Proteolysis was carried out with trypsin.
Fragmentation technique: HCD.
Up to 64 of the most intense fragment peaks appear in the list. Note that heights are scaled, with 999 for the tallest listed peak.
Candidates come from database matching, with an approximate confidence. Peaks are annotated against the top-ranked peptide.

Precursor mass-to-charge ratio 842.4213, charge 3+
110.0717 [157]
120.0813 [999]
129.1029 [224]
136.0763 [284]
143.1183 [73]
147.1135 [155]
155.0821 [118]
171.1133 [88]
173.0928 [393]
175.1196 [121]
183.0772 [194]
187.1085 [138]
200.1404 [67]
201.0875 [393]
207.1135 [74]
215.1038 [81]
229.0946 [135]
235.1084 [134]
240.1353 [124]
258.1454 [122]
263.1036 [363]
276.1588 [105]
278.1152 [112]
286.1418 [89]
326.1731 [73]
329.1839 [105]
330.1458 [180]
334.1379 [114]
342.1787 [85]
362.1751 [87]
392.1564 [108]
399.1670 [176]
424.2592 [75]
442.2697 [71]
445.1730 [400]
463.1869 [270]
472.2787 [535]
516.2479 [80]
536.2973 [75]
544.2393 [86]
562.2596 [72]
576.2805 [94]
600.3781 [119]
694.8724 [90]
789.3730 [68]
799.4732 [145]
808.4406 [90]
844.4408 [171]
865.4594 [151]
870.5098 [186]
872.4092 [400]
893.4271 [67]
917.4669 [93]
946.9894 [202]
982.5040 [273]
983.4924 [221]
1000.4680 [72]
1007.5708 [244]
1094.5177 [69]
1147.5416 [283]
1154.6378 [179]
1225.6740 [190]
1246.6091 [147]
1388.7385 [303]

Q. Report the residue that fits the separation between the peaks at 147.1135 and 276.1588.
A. The match is glutamate (E): gap 129.0453, residue mass 129.0426.

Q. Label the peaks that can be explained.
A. 147.1135 [y1 +K], 276.1588 [y2 +E], 472.2787 [y4 +PV], 600.3781 [y5 +K], 799.4732 [y7 +AQ], 870.5098 [y8 +A], 1007.5708 [y9 +H], 1154.6378 [y10 +F], 1225.6740 [y11 +A], 1388.7385 [y12 +Y], 694.8724 [y12(2+)], 808.4406 [y14(2+) +NI], 865.4594 [y15(2+) +N], 946.9894 [y16(2+) +Y], 982.5040 [y17(2+) +A], 201.0875 [b2 +EA], 463.1869 [b4 +FD], 562.2596 [b5 +V], 129.1029 [y1-H2O], 258.1454 [y2-H2O], 183.0772 [b2-H2O], 330.1458 [b3-H2O], 445.1730 [b4-H2O], 544.2393 [b5-H2O], 173.0928 [a2], 143.1183 [int. VA-CO], 171.1133 [int. VA], 187.1085 [int. DV-CO], 207.1135 [int. AY-CO], 215.1038 [int. DV], 229.0946 [int. NN], 235.1084 [int. AY], 263.1036 [int. FD], 278.1152 [int. YN], 286.1418 [int. DVA], 326.1731 [int. PVE], 342.1787 [int. NNI], 362.1751 [int. FDV], 392.1564 [int. YNN], 110.0717 [imm. H], 120.0813 [imm. F], 136.0763 [imm. Y]

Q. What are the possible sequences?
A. EAFDVAYNNIYAFHAAQKPVEK (confidence 99%)

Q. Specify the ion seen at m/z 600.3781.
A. That's y5 at m/z 600.3781, in other words the last 5 residues (KPVEK), charge 1+.

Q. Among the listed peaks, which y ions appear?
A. y1, y2, y4, y5, y7, y8, y9, y10, y11, y12, y14, y15, y16 and y17.

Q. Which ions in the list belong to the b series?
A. b2, b4 and b5.